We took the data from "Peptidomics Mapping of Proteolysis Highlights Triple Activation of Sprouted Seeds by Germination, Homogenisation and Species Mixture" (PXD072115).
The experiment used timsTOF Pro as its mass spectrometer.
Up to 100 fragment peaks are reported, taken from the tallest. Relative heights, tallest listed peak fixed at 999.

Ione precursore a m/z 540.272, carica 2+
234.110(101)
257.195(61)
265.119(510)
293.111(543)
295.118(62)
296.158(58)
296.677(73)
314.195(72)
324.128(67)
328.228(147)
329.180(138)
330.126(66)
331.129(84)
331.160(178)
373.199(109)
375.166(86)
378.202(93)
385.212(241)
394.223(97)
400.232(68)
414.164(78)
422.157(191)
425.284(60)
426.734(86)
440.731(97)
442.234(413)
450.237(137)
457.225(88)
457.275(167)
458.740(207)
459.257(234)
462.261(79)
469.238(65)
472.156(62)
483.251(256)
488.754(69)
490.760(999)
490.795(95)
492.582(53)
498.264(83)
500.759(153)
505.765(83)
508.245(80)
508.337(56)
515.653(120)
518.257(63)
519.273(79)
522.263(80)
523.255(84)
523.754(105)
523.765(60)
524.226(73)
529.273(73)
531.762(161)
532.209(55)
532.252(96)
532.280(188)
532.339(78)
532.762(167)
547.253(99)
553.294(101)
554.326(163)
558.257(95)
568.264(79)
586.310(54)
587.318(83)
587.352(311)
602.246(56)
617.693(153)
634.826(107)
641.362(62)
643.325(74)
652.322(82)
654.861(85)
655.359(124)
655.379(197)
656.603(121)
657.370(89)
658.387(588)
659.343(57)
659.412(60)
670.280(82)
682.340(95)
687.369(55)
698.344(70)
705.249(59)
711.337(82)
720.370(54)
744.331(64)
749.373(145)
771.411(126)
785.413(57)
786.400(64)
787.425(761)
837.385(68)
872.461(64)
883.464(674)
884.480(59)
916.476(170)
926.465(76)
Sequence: YEEAKKPTN
Confidence: 99%
Bond coverage: 7 of 8
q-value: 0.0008
Stretches of unproven order: T8-N9
Explained peaks:
- 234.110: y2
- 265.119: a2
- 293.111: b2
- 329.180: internal EAK
- 331.160: y3
- 385.212: y7-H2O(2+)
- 394.223: y7(2+)
- 422.157: b3
- 425.284: internal AKKP
- 442.234: y4-NH3
- 457.275: internal EAKK
- 458.740: y8(2+)
- 459.257: y4
- 531.762: precursor-NH3(2+)
- 587.352: y5
- 641.362: y6-NH3
- 658.387: y6
- 749.373: b6
- 787.425: y7
- 916.476: y8